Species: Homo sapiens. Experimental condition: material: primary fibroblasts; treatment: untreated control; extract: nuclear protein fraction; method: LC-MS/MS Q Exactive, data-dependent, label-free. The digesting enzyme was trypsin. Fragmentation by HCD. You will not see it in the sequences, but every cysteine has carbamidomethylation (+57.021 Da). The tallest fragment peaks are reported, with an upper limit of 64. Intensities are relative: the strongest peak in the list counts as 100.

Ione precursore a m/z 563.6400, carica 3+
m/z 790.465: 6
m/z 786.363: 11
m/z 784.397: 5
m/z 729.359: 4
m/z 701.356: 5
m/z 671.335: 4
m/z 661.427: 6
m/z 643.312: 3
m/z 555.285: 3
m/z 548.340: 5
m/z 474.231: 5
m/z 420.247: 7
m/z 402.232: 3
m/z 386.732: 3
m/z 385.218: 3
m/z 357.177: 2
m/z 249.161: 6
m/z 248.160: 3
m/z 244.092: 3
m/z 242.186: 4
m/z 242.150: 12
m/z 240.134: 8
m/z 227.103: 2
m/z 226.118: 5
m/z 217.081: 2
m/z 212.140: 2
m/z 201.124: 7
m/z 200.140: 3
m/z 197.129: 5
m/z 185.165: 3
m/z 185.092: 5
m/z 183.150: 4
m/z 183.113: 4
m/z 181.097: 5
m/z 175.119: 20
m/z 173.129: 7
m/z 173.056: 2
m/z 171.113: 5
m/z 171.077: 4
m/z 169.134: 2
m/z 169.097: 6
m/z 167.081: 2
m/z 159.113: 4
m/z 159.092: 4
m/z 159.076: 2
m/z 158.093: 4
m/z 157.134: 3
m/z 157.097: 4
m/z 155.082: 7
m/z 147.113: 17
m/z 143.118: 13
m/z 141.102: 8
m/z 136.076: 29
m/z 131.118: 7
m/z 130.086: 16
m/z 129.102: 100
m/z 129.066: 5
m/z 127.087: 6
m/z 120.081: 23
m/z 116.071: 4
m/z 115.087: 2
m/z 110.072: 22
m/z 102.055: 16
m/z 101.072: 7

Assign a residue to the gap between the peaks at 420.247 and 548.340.
The separation is 128.093, consistent with lysine (K) at residue mass 128.095.

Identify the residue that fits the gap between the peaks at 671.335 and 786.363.
The gap is 115.028, which matches aspartate (D), residue mass 115.027.

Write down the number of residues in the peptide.
Its length is 15 residues.

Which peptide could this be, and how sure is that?
1. N[+0.9840]GEKLQDLELKTATK (secure, 98%)

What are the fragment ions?
147.11 y1 +K, 248.16 y2 +T, 420.25 y4 +TA, 548.34 y5 +K, 661.43 y6 +L, 790.47 y7 +E, 173.06 b2 +N[+0.9840]G, 671.34 b6, 786.36 b7 +D, 129.10 y1-H2O, 130.09 y1-NH3, 116.07 y2-NH3(2+), 402.23 y4-H2O, 386.73 y7-H2O(2+), 101.07 immonium Q, 102.06 immonium E

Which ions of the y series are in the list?
y1, y2, y4, y5, y6 and y7.